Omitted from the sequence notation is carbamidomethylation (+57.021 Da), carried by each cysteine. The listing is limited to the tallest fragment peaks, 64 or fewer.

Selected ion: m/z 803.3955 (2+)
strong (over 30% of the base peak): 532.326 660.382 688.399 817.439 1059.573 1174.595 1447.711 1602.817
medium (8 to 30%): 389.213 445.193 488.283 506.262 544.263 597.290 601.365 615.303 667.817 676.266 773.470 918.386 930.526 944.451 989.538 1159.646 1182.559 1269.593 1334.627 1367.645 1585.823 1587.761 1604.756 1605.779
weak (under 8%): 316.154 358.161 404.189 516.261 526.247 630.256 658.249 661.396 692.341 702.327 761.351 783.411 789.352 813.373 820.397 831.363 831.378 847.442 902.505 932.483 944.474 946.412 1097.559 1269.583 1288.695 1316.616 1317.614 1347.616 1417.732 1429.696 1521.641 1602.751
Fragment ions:
m/z 389.213: y(3) +NQK
m/z 488.283: y(4) +V
m/z 601.365: y(5) +L
m/z 688.399: y(6) +S
m/z 817.439: y(7) +E
m/z 930.526: y(8) +L
m/z 1059.573: y(9) +E
m/z 1174.595: y(10) +D
m/z 1334.627: y(11) +C
m/z 667.817: y(11)^2
m/z 1447.711: y(12) +L
m/z 676.266: b(6)
m/z 789.352: b(7) +L
m/z 918.386: b(8) +E
m/z 1316.616: y(11)-H2O
m/z 1429.696: y(12)-H2O
m/z 658.249: b(6)-H2O
m/z 761.351: a(7)
m/z 1605.779: precursor
m/z 358.161: int(DEL)
m/z 1317.614: y(11)-H2O 13C
Possible sequences: {"SALCDELESLVNQK": "99%"}
Modified residues: only the fixed ones; Formula: C66H112N18O26S; Precursor error: +3.0 ppm; Share of listed intensity explained: 43%; Bonds covered: 10 of 13; Protein match: TonB C-terminal domain-containing protein (D1632_05795, A0A3M7L9B7); Position in protein: 207-220; Organism: Chryseobacterium nematophagum; Measured neutral mass: 1604.776 Da; Order not fixed by the main ion series: S1-A2, N12-K14

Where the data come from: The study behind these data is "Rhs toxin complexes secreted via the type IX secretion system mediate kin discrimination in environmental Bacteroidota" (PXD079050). The sample under study is from Chryseobacterium nematophagum. The sample: material: culture supernatant (secreted proteins); genotype: wild type; time: overnight culture; extract: TCA precipitation. Proteins were subjected to digestion with trypsin. MS instrument: timsTOF HT.